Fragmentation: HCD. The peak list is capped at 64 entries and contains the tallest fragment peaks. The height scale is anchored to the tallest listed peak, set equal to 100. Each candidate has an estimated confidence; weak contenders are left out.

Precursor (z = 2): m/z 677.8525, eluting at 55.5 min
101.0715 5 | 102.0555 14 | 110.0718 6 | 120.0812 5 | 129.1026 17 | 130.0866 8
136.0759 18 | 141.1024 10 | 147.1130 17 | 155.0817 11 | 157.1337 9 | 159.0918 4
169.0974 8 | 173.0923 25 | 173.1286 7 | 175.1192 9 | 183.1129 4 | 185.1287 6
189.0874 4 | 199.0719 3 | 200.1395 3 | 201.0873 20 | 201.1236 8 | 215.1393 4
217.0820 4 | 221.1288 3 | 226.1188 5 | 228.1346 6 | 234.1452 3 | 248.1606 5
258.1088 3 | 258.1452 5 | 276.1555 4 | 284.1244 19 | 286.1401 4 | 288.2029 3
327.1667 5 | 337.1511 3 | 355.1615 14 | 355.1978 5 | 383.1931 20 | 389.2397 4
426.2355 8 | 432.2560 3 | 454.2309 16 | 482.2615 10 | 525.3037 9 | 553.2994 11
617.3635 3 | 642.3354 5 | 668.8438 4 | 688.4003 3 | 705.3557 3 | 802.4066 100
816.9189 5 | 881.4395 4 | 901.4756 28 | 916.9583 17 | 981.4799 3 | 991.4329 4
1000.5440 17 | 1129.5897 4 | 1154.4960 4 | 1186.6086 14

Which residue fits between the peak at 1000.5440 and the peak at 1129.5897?
The difference is 129.0457, which corresponds to glutamate (E), residue mass 129.0426.

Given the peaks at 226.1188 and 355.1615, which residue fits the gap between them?
Peak-to-peak difference 129.0427; matches glutamate (E), residue mass 129.0426.

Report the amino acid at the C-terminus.
R (arginine).

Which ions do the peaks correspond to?
| m/z | ion |
|---|---|
| 102.0555 | E immonium |
| 141.1024 | a2 |
| 155.0817 | int PG |
| 169.0974 | b2 |
| 175.1192 | y1 |
| 189.0874 | int ES-28 |
| 199.0719 | int ES-18 |
| 217.0820 | int ES |
| 226.1188 | b3 |
| 258.1452 | int SGL |
| 284.1244 | int PGE |
| 286.1401 | int GEV |
| 288.2029 | y2 |
| 327.1667 | a4 |
| 337.1511 | b4-18 |
| 355.1615 | b4 |
| 383.1931 | int PGEV |
| 426.2355 | a5 |
| 432.2560 | y4 |
| 454.2309 | b5 |
| 482.2615 | int PGEVV |
| 525.3037 | a6 |
| 553.2994 | b6 |
| 642.3354 | y13^2+ |
| 668.8438 | parent-18^2+ |
| 705.3557 | y7 |
| 802.4066 | y8 |
| 901.4756 | y9 |
| 1000.5440 | y10 |
| 1129.5897 | y11 |
| 1186.6086 | y12 |

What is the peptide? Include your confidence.
APGEVVPSGESGLR
ID confidence: high, 99%

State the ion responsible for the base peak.
Identity of m/z 802.4066: y8 - the last 8 residues (PSGESGLR), charge 1+.

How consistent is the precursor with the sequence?
m/z (calc) = 677.8517; error = +1.2 ppm.

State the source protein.
Transmembrane protein 40 (TMEM40, Q8WWA1), residues 120 to 133.